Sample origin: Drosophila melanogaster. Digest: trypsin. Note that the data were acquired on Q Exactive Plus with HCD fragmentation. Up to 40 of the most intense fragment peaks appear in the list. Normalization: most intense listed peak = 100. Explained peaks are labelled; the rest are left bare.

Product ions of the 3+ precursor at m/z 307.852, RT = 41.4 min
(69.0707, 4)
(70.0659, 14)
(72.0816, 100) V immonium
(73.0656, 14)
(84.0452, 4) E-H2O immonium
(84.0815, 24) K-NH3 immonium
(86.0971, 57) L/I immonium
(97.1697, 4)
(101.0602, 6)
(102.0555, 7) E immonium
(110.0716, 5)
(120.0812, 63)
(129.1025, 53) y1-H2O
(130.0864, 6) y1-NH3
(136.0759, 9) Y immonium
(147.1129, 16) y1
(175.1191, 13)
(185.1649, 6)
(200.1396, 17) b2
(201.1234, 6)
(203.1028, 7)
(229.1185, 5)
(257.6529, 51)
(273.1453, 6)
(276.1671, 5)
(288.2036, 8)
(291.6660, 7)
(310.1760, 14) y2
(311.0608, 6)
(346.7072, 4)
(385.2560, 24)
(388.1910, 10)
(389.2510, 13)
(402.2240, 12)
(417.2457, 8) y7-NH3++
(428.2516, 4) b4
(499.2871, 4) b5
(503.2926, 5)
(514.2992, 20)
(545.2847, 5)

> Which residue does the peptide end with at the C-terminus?
Residue: lysine (K).

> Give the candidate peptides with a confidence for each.
AKVEAIYK [confident]